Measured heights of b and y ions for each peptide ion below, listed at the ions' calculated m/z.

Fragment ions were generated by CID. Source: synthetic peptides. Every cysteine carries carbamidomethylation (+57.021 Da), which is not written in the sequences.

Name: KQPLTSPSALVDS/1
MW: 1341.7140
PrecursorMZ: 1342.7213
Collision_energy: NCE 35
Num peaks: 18
433.229 1 y4+
467.298 1 b4+
504.266 1 y5+
568.345 3 b5+
591.298 1 y6+
655.377 10 b6+
688.351 15 y7+
752.430 1 b7+
775.383 6 y8+
839.462 4 b8+
876.431 3 y9+
910.499 9 b9+
989.515 1 y10+
1023.583 22 b10+
1086.568 72 y11+
1122.652 37 b11+
1214.626 6 y12+
1237.679 100 b12+

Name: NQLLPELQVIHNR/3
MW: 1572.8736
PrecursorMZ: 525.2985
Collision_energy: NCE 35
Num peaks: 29
175.119 1 y1+
213.614 1 y3++
243.109 11 b2+
270.156 1 y4++
289.162 1 y2+
319.690 1 y5++
356.193 7 b3+
383.720 1 y6++
426.221 1 y3+
440.262 1 y7++
469.277 4 b4+
504.783 1 y8++
539.305 1 y4+
553.309 26 y9++
566.330 1 b5+
609.851 21 y10++
638.373 1 y5+
643.367 1 b11++
666.393 100 y11++
695.372 1 b6+
700.388 1 b12++
730.423 1 y12++
766.432 1 y6+
808.456 1 b7+
879.516 1 y7+
936.515 1 b8+
1008.559 1 y8+
1035.583 1 b9+
1105.611 1 y9+

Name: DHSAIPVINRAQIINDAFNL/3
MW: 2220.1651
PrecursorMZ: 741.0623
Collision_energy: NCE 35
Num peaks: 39
246.145 6 y2+
253.093 1 b2+
311.153 1 b6++
340.125 1 b3+
393.213 4 y3+
411.162 2 b4+
417.229 1 b8++
464.250 2 y4+
474.251 1 b9++
524.246 6 b5+
552.301 6 b10++
579.277 3 y5+
587.820 6 b11++
621.299 1 b6+
651.849 17 b12++
693.320 12 y6+
708.391 44 b13++
720.367 4 b7+
764.933 56 b14++
806.404 8 y7+
821.955 19 b15++
833.452 3 b8+
849.470 3 y15++
879.468 18 b16++
906.012 3 y16++
914.987 79 b17++
919.488 5 y8+
941.531 2 y17++
947.495 1 b9+
985.047 1 y18++
988.521 100 b18++
1053.576 1 y19++
1103.596 1 b10+
1118.584 1 y10+
1174.633 1 b11+
1274.685 1 y11+
1302.691 1 b12+
1415.775 1 b13+
1501.812 1 y13+

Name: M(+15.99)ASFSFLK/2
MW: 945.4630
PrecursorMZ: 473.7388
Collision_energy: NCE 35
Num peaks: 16
147.113 4 y1+
219.080 42 b2+
260.197 19 y2+
306.112 9 b3+
321.186 1 y5++
364.703 3 y6++
400.221 1 y7++
407.265 13 y3+
453.180 2 b4+
494.297 16 y4+
540.212 1 b5+
641.366 38 y5+
687.281 2 b6+
728.398 100 y6+
799.435 15 y7+
800.365 13 b7+

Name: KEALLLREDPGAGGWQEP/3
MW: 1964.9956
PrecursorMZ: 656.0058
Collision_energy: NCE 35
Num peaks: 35
245.113 3 y2+
258.145 3 b2+
278.179 1 b5++
329.182 4 b3+
373.172 1 y3+
442.266 3 b4+
477.293 1 b8++
534.806 22 b9++
555.350 5 b5+
559.251 5 y4+
583.332 8 b10++
611.843 13 b11++
647.362 37 b12++
649.792 5 y12++
668.434 3 b6+
673.294 2 y6+
675.872 5 b13++
704.383 7 b14++
706.334 13 y13++
744.331 3 y7+
762.876 8 y14++
797.423 19 b15++
801.353 3 y8+
824.535 7 b7+
854.936 2 y16++
861.452 63 b16++
898.405 6 y9+
919.458 15 y17++
925.973 100 b17++
953.578 1 b8+
1013.432 1 y10+
1068.605 5 b9+
1142.475 1 y11+
1165.658 2 b10+
1407.759 1 b14+

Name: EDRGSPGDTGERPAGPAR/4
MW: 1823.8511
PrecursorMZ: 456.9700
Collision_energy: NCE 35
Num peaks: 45
172.108 1 y3++
175.119 3 y1+
200.619 1 y4++
201.093 1 b3++
236.137 1 y5++
242.145 1 y7+++
245.077 1 b2+
246.156 1 y2+
273.119 2 b5++
284.664 5 y6++
285.159 2 y8+++
304.167 3 y9+++
321.646 5 b6++
337.849 30 y10+++
343.209 8 y3+
350.156 8 b7++
362.714 18 y7++
376.191 7 y11+++
395.199 1 y12+++
400.230 6 y4+
401.178 2 b3+
407.670 16 b8++
427.550 100 y13+++
471.267 2 y5+
475.883 2 b14+++
494.890 1 b15+++
506.270 57 y10++
527.241 36 b16+++
527.601 36 y16+++
545.231 23 b5+
563.784 26 y11++
565.943 2 y17+++
568.320 17 y6+
592.294 22 y12++
629.276 1 b12++
640.821 8 y13++
642.284 2 b6+
677.803 1 b13++
699.306 7 b7+
712.847 1 y15++
713.321 1 b14++
724.421 1 y7+
814.333 4 b8+
853.464 1 y8+
1101.444 1 b11+

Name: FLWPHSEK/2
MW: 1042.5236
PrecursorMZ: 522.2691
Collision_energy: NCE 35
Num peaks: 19
147.113 1 y1+
250.627 3 y4++
261.160 26 b2+
276.155 1 y2+
299.153 1 y5++
341.179 1 b5++
363.187 6 y3+
392.193 40 y6++
447.239 19 b3+
448.735 9 y7++
449.216 3 b7++
500.246 8 y4+
544.292 1 b4+
597.299 96 y5+
681.351 3 b5+
768.383 1 b6+
783.378 100 y6+
896.462 3 y7+
897.425 4 b7+

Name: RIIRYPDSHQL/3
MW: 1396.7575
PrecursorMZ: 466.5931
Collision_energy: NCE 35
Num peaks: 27
132.102 1 y1+
135.600 1 b2++
192.142 1 b3++
199.113 1 y3++
260.160 5 y2+
270.192 3 b2+
300.143 1 y5++
348.669 1 y6++
351.724 2 b5++
383.277 1 b3+
397.219 1 y3+
400.250 1 b6++
430.201 1 y7++
457.764 34 b7++
484.251 8 y4+
501.280 3 b8++
508.251 1 y8++
539.378 1 b4+
569.809 100 b9++
599.278 1 y5+
621.336 1 y10++
633.839 19 b10++
696.331 1 y6+
702.441 1 b5+
859.394 1 y7+
914.521 1 b7+
1001.553 1 b8+

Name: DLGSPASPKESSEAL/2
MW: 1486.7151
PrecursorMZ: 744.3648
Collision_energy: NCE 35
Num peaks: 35
229.118 3 b2+
286.140 5 b3+
332.182 1 y3+
373.172 24 b4+
382.195 1 y7++
419.214 1 y4+
427.224 1 b9++
470.225 1 b5+
474.238 1 y9++
491.746 1 b10++
506.246 2 y5+
535.262 1 b11++
541.262 8 b6+
558.283 33 y11++
578.778 2 b12++
601.799 6 y12++
628.294 18 b7+
630.309 17 y13++
635.288 5 y6+
643.299 19 b13++
678.818 100 b14++
686.851 5 y14++
763.383 1 y7+
853.441 2 b9+
860.436 35 y8+
947.468 18 y9+
982.484 3 b10+
1018.505 3 y10+
1069.516 4 b11+
1115.558 73 y11+
1156.548 3 b12+
1202.590 2 y12+
1259.611 2 y13+
1285.591 11 b13+
1356.628 1 b14+

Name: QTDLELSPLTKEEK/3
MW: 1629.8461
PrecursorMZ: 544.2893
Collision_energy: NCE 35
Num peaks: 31
203.103 1 y3++
230.114 3 b2+
267.150 1 y4++
276.155 31 y2+
317.674 2 y5++
345.140 2 b3+
374.216 2 y6++
405.198 4 y3+
422.742 59 y7++
458.225 4 b4+
466.258 85 y8++
522.800 100 y9++
533.293 66 y4+
587.267 85 b5+
587.322 85 y10++
613.835 1 b11++
634.341 7 y5+
643.864 9 y11++
678.356 17 b12++
700.351 2 b6+
701.377 42 y12++
742.878 4 b13++
747.425 2 y6+
751.901 11 y13++
787.383 2 b7+
844.477 14 y7+
884.436 1 b8+
931.509 3 y8+
997.520 1 b9+
1044.594 1 y9+
1098.568 1 b10+

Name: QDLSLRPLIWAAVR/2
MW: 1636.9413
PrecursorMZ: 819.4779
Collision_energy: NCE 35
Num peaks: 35
244.093 1 b2+
274.187 1 y2+
345.224 1 y3+
357.177 1 b3+
416.262 1 y4+
444.209 1 b4+
462.269 1 b8++
463.285 1 y8++
518.811 1 b9++
541.335 1 y9++
557.293 1 b5+
602.341 3 y5+
611.851 2 b10++
641.393 2 y11++
647.369 3 b11++
682.888 2 b12++
697.935 100 y12++
713.394 3 b6+
715.425 2 y6+
732.422 1 b13++
755.449 3 y13++
810.447 56 b7+
828.509 1 y7+
923.531 1 b8+
925.562 17 y8+
1036.615 3 b9+
1081.663 1 y9+
1194.747 1 y10+
1222.694 1 b10+
1281.779 1 y11+
1293.731 2 b11+
1364.769 1 b12+
1394.863 1 y12+
1463.837 5 b13+
1509.890 1 y13+